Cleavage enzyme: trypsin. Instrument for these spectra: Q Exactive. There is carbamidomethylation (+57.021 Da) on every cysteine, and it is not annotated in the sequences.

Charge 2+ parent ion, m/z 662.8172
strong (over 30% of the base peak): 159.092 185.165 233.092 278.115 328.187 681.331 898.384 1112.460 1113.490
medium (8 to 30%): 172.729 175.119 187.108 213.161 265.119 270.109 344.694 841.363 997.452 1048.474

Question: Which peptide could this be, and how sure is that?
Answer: VLDVGCGFGGTSR
Confidence: near certain

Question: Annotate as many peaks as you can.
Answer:
- 175.119: y1
- 681.331: y7
- 841.363: y8
- 898.384: y9
- 997.452: y10
- 213.161: b2
- 328.187: b3
- 185.165: a2

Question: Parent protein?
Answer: Methyltransferase type 11 domain-containing protein (PHATR_33530, B5Y5J4, Phaeodactylum tricornutum), residues 170 to 182 (other genes whose proteins hold it: 1).